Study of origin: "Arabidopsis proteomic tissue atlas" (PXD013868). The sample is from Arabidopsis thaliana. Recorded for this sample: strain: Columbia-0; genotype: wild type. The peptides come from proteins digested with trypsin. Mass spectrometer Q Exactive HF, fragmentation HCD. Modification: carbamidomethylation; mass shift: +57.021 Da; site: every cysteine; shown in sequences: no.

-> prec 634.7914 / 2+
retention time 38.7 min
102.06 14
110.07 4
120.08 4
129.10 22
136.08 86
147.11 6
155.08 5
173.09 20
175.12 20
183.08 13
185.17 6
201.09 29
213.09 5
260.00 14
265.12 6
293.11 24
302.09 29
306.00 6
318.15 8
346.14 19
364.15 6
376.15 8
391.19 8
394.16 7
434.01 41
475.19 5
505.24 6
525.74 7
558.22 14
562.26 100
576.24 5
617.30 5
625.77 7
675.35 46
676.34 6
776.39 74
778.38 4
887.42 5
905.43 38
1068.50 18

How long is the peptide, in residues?
A total of 11 residues.

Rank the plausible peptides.
EAYETLGNSER (confident, 99%)

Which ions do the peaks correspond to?
175.12 = y1, 391.19 = y3, 505.24 = y4, 562.26 = y5, 675.35 = y6, 776.39 = y7, 905.43 = y8, 1068.50 = y9, 201.09 = b2, 364.15 = b3, 887.42 = y8-18, 525.74 = y9-18^2+, 183.08 = b2-18, 346.14 = b3-18, 475.19 = b4-18, 576.24 = b5-18, 102.06 = a1, 173.09 = a2, 265.12 = int. YE-28, 293.11 = int. YE, 376.15 = int. YET-18, 394.16 = int. YET, 136.08 = imm. Y

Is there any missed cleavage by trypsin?
None were missed.

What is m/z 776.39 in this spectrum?
m/z 776.39 is identified as y7, representing the last 7 residues (TLGNSER), charge 1+.

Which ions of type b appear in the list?
b2 and b3.

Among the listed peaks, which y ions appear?
y1, y3, y4, y5, y6, y7, y8 and y9.